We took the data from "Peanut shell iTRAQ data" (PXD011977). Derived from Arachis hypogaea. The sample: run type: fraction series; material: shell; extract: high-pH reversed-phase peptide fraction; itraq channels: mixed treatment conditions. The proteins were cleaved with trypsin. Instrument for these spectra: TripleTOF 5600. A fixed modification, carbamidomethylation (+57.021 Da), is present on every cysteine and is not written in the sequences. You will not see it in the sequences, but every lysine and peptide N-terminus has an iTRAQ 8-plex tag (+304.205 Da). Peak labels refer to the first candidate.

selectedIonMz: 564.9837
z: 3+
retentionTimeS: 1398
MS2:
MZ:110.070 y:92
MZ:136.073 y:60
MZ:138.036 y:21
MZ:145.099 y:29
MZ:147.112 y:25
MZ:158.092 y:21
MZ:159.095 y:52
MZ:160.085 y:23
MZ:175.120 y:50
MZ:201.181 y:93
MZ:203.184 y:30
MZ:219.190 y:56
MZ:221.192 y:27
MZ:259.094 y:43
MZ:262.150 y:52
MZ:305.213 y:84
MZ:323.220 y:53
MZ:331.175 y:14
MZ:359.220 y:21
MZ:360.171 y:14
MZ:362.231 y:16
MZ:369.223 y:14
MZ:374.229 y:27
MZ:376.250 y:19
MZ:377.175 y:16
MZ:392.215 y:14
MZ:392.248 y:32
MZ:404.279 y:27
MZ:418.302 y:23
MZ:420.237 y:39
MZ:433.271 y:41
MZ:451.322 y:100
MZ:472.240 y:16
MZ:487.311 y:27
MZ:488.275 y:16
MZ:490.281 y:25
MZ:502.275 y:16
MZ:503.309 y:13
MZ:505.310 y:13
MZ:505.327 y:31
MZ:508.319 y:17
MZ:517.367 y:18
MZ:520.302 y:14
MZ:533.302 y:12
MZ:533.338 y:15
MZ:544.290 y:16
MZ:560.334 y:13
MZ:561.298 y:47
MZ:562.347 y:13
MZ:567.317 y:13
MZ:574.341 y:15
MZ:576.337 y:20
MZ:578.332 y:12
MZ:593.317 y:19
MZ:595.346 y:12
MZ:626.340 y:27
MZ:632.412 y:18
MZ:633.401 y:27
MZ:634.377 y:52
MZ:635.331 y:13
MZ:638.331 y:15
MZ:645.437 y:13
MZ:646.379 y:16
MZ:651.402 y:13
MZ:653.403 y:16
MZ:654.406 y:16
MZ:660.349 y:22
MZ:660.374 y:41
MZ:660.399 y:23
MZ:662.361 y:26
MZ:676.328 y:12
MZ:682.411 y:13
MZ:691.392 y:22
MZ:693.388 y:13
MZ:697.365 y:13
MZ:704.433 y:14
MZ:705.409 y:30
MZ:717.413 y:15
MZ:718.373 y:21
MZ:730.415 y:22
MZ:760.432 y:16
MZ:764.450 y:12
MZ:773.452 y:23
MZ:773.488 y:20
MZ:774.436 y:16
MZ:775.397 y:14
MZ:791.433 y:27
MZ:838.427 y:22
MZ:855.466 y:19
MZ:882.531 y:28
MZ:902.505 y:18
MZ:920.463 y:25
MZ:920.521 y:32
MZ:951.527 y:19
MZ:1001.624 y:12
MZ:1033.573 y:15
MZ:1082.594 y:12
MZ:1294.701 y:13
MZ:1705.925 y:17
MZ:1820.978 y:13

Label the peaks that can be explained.
175.12 → y1 +R
262.15 → y2 +S
377.18 → y3 +D
561.30 → y5 +AL
660.37 → y6 +V
773.45 → y7 +I
392.25 → b1 +S
505.33 → b2 +I
634.38 → b3 +E
705.41 → b4 +A
1033.57 → b7 +SQI
158.09 → y1-NH3
487.31 → b2-H2O
774.44 → b5-H2O
902.51 → b6-H2O
305.21 → cleaved tag

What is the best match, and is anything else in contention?
SIEASQIVALDSR
Confidence in the match: confident

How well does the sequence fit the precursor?
m/z (calc) = 564.9860; error = -4.0 ppm.

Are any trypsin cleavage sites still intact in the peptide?
It has none.

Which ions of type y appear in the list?
y1, y2, y3, y5, y6 and y7.